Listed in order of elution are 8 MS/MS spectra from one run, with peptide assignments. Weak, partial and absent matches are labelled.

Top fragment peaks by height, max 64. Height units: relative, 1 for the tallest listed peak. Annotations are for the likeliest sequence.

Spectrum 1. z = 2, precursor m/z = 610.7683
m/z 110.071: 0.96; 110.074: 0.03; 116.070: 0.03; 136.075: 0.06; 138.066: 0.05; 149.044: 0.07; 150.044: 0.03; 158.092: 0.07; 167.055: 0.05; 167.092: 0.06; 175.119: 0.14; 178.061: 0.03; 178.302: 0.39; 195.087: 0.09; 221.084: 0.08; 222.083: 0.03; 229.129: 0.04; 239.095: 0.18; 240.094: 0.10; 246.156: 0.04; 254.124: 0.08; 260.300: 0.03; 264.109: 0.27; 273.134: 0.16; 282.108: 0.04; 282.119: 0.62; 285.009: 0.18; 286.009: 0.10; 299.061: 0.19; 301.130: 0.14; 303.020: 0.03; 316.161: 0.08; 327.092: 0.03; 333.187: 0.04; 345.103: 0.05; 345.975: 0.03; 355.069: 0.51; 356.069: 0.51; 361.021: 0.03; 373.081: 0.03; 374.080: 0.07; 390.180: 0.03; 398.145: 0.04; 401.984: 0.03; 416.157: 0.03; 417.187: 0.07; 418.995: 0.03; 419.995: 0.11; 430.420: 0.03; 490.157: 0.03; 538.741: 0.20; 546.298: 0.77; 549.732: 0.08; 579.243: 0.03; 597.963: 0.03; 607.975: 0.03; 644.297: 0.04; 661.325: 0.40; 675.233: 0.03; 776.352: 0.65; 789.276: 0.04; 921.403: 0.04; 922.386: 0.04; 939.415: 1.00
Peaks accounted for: 110.071 is immonium H, 136.075 is immonium Y, 158.092 is y1-NH3, 167.092 is int GH-CO, 175.119 is y1, 195.087 is int GH, 229.129 is y2-NH3, 246.156 is y2, 254.124 is a3, 264.109 is b3-H2O, 273.134 is int HY-CO, 282.119 is b3, 301.130 is int HY, 316.161 is y3-NH3, 333.187 is y3, 345.103 is int DDGG, 416.157 is int HYD, 538.741 is y10 2+, 546.298 is y6, 644.297 is y7-NH3, 661.325 is y7, 675.233 is b6, 776.352 is y8, 789.276 is b8, 921.403 is y9-H2O, 922.386 is y9-NH3, 939.415 is y9
Leading candidate: SGHYDDGGVSAR (confidence 99%)

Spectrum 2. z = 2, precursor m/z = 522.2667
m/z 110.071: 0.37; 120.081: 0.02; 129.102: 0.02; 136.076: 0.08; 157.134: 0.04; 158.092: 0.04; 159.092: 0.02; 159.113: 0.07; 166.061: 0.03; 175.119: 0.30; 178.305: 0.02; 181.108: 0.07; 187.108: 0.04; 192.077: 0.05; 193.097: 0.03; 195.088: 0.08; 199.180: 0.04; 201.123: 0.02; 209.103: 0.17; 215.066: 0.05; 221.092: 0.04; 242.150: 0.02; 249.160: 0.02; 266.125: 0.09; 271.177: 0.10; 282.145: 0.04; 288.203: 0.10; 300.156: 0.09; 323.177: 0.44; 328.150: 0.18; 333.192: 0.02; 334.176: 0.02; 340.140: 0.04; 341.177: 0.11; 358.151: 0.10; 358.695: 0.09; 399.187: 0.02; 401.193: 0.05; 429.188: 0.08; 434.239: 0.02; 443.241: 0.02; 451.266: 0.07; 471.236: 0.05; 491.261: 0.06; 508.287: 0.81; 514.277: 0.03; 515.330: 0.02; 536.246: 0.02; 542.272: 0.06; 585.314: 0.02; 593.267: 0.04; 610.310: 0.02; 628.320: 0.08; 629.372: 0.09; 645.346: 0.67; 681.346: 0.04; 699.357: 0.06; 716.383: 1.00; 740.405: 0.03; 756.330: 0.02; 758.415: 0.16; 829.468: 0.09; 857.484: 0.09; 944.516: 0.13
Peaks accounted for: 110.071 is immonium H, 136.076 is immonium Y, 158.092 is y1-NH3, 175.119 is y1, 181.108 is int AH-CO, 193.097 is int GY-CO, 195.088 is int HG, 209.103 is int AH, 215.066 is b2, 221.092 is int GY, 266.125 is int AHG, 271.177 is y2-NH3, 288.203 is y2, 300.156 is a3, 323.177 is y5 2+, 328.150 is b3, 334.176 is int GYI, 358.151 is int HGY, 358.695 is y6 2+, 399.187 is b4, 429.188 is int AHGY, 434.239 is y3-NH3, 451.266 is y3, 471.236 is int HGYI, 491.261 is y4-NH3, 508.287 is y4, 536.246 is b5, 593.267 is b6, 628.320 is y5-NH3, 645.346 is y5, 699.357 is y6-NH3, 716.383 is y6, 756.330 is b7, 829.468 is y7
Leading candidate: [Formyl]-DAIAHGYIR (confidence 90%)

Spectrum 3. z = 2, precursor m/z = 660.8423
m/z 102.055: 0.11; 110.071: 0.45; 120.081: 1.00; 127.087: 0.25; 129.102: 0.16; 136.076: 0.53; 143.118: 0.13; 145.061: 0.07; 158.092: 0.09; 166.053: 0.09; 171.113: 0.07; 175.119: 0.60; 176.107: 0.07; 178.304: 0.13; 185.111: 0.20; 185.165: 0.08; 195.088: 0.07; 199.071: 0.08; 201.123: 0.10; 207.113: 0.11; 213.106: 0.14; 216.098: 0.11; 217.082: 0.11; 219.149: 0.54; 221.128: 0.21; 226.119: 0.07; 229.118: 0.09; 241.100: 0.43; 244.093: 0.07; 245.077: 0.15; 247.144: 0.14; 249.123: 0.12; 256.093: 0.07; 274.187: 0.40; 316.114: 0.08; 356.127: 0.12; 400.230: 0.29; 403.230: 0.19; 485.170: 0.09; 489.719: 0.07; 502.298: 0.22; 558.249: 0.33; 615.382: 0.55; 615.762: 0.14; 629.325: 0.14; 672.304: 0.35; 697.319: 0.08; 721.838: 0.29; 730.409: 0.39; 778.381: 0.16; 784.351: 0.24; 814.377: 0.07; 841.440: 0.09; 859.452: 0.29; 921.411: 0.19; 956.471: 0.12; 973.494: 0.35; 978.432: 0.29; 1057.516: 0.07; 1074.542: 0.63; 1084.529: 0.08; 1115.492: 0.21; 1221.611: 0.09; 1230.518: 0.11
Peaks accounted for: 102.055 is immonium E, 120.081 is immonium F, 158.092 is y1-NH3, 175.119 is y1, 201.123 is int DL-CO, 216.098 is int TN, 217.082 is int ED-CO, 219.149 is a2, 221.128 is int FT-CO, 229.118 is int DL, 244.093 is int NE, 245.077 is int ED, 247.144 is b2, 249.123 is int FT, 274.187 is y2, 403.230 is y3, 502.298 is y4, 615.382 is y5, 730.409 is y6, 841.440 is y7-H2O, 859.452 is y7, 956.471 is y8-NH3, 973.494 is y8, 1057.516 is y9-NH3, 1074.542 is y9, 1221.611 is y10
Leading candidate: VFTNEDLVEVR (confidence 99%)

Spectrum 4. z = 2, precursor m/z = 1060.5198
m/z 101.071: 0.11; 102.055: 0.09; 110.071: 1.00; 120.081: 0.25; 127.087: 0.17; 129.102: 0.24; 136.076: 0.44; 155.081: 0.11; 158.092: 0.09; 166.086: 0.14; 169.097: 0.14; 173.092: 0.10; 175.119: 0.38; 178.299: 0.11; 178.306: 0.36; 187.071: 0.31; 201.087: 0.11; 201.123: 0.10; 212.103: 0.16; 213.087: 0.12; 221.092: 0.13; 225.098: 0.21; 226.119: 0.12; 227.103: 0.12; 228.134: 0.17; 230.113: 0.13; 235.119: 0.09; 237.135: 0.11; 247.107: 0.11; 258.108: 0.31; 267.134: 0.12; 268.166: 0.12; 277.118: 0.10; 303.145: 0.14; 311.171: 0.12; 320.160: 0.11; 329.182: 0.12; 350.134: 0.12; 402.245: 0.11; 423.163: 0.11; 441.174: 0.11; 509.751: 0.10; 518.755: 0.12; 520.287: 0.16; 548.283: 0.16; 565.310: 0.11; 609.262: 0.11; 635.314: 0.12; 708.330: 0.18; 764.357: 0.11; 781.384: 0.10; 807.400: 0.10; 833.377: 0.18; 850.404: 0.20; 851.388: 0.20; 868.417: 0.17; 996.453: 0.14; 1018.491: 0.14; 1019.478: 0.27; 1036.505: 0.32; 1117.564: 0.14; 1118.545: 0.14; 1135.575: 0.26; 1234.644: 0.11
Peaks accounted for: 101.071 is a1, 102.055 is immonium E, 110.071 is immonium H, 120.081 is immonium F, 136.076 is immonium Y, 155.081 is int AT-H2O, 166.086 is y1, 169.097 is int PA, 173.092 is int AT, 187.071 is int GE, 201.087 is int EA, 201.123 is int TV, 212.103 is b2-H2O, 213.087 is b2-NH3, 221.092 is int YG, 225.098 is int HS, 228.134 is int VQ, 230.113 is b2, 237.135 is int VH, 258.108 is int GEA, 267.134 is y2, 268.166 is int PAV, 311.171 is b3-H2O, 320.160 is y3-H2O, 329.182 is b3, 350.134 is int YGE, 441.174 is int HSES, 509.751 is b10-H2O 2+, 518.755 is b10 2+, 548.283 is b5-NH3, 565.310 is b5, 635.314 is b6-NH3, 764.357 is b7-NH3, 781.384 is b7, 850.404 is b8-H2O, 851.388 is b8-NH3, 868.417 is b8, 1018.491 is b10-H2O, 1019.478 is b10-NH3, 1036.505 is b10, 1117.564 is b11-H2O, 1118.545 is b11-NH3, 1135.575 is b11, 1234.644 is b12
Leading candidate: QTVVHSESPAVVQYGEAATF (confidence 99%)

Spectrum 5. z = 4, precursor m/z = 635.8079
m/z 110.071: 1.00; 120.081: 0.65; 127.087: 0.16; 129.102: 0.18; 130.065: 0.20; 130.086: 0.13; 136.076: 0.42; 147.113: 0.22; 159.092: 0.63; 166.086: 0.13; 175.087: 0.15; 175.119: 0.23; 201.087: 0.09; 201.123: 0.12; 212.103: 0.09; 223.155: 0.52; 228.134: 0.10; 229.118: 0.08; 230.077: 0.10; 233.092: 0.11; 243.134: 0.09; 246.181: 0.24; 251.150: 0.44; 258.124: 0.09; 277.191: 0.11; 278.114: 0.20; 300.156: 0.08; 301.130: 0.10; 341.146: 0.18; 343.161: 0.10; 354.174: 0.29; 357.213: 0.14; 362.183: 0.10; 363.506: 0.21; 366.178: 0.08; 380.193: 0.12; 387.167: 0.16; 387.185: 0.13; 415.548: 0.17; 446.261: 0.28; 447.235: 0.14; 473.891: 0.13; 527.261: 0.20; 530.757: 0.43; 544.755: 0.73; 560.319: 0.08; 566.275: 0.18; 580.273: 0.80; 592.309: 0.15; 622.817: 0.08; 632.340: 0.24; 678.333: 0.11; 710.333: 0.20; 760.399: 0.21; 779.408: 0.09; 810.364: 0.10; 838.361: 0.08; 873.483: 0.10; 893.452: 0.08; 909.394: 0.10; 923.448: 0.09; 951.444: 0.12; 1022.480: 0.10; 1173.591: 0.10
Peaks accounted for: 110.071 is immonium H, 120.081 is immonium F, 129.102 is y1-H2O, 130.086 is y1-NH3, 147.113 is y1, 159.092 is immonium W, 201.087 is int AE, 201.123 is int ID-CO, 223.155 is a2, 229.118 is int ID, 230.077 is int DN, 246.181 is y2, 251.150 is b2, 258.124 is int WA, 300.156 is int AEV, 343.161 is int IDN, 357.213 is y3-H2O, 363.506 is b8 3+, 366.178 is b3, 387.167 is int WAE, 387.185 is b9 3+, 446.261 is y4, 473.891 is b11 3+, 544.755 is b8 2+, 580.273 is b9 2+, 632.340 is y5, 710.333 is b11 2+, 779.408 is y6, 893.452 is y7, 923.448 is a7, 951.444 is b7
Leading candidate: HIDENRWHAIM[Oxidation]IDNFWAEVK (confidence 99%)

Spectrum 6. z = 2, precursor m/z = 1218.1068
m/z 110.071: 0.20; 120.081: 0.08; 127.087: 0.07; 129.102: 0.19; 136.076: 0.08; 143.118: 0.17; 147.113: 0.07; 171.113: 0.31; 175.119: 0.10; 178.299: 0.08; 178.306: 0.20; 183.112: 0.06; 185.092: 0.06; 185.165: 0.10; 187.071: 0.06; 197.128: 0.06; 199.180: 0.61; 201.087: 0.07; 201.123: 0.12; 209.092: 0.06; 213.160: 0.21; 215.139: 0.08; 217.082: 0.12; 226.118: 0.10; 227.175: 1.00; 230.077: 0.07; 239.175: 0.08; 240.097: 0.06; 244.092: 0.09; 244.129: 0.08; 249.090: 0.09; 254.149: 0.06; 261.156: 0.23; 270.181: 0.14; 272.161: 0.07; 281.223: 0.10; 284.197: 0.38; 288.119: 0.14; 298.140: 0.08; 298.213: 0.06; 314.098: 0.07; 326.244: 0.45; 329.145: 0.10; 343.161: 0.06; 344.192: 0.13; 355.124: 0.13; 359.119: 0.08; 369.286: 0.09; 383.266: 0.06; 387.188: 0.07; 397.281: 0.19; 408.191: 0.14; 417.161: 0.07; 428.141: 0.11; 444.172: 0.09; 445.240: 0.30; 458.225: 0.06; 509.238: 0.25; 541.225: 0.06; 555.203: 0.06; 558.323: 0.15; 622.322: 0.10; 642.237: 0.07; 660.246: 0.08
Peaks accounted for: 129.102 is y1-H2O, 147.113 is y1, 199.180 is a2, 227.175 is b2, 244.129 is y2-NH3, 254.149 is int AVT-H2O, 261.156 is y2, 270.181 is int VAV, 272.161 is int AVT, 284.197 is int LVA, 288.119 is int TDA, 326.244 is b3, 329.145 is int AEQ, 343.161 is int QDV, 344.192 is y3-CH4SO, 359.119 is int NDE, 369.286 is a4, 383.266 is int LVAV, 387.188 is int AVTD, 397.281 is b4, 408.191 is y3, 417.161 is int TDAE, 444.172 is int DAEQ, 445.240 is y4-CH4SO, 509.238 is y4, 558.323 is y5-CH4SO, 622.322 is y5
Leading candidate: LLVAVTDAEQDVNDESIITM[Oxidation]NK as its M+1 isotope (confidence 90%)

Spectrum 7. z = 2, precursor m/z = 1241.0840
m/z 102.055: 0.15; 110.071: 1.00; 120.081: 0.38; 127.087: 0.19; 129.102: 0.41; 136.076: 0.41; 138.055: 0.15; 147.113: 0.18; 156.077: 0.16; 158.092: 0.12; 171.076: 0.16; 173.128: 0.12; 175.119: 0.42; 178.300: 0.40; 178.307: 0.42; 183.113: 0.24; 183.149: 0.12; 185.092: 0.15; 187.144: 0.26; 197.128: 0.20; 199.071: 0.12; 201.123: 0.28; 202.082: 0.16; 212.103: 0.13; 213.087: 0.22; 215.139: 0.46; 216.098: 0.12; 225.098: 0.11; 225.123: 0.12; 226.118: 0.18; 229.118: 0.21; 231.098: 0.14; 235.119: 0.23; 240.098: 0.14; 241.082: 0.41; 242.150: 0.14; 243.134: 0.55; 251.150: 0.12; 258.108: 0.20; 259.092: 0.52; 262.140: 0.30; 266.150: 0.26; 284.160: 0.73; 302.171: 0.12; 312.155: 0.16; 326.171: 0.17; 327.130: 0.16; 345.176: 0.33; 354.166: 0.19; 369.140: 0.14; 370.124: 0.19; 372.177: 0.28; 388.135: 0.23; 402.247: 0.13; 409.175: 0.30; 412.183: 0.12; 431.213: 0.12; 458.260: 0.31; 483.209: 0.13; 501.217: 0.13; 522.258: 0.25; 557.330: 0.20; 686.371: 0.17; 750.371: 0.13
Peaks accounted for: 102.055 is immonium E, 129.102 is y1-H2O, 147.113 is y1, 173.128 is a2, 183.113 is b2-H2O, 201.123 is b2, 262.140 is y2, 284.160 is b3-H2O, 302.171 is b3, 345.176 is y3-CH4SO, 409.175 is y3, 458.260 is y4-CH4SO, 522.258 is y4, 557.330 is y5-CH4SO, 686.371 is y6-CH4SO, 750.371 is y6
Leading candidate: ISTLEEELEEEQSNVEVLM[Oxidation]DK as its M+1 isotope (confidence 80%)

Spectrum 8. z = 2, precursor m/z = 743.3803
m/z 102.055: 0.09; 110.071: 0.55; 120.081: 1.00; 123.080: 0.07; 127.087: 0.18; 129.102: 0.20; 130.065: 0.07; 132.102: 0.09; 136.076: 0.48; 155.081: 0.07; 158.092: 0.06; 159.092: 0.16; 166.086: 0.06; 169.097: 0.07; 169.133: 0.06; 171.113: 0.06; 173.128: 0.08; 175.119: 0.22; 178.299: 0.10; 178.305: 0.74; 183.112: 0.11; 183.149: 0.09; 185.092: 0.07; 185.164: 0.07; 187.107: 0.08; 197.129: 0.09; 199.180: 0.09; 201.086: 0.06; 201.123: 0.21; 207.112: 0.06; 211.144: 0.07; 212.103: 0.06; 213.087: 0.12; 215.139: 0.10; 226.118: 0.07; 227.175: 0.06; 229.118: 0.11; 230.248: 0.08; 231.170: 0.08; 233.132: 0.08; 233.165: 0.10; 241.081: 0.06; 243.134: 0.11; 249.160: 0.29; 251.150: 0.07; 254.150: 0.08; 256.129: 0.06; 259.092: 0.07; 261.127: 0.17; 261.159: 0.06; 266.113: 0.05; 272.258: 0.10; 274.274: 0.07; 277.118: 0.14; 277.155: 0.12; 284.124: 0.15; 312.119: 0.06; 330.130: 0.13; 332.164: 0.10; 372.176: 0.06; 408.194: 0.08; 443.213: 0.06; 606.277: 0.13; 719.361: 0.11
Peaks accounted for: 102.055 is immonium E, 120.081 is immonium F, 132.102 is y1, 136.076 is immonium Y, 231.170 is y2, 249.160 is a2, 277.155 is b2, 312.119 is int EEA-H2O, 330.130 is int EEA, 332.164 is int AIM[Oxidation], 372.176 is int LEE, 408.194 is int M[Oxidation]LF, 443.213 is int LEEA, 606.277 is b5, 719.361 is b6
Leading candidate: YLEEAIM[Oxidation]LFEVL (confidence 65%)

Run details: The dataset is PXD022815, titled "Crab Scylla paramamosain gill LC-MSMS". The sample was obtained from Scylla paramamosain. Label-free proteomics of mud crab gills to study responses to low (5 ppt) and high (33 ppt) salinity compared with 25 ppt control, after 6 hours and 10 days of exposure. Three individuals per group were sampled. The protease here was trypsin. Mass spectrometer Orbitrap Fusion Lumos, fragmentation HCD.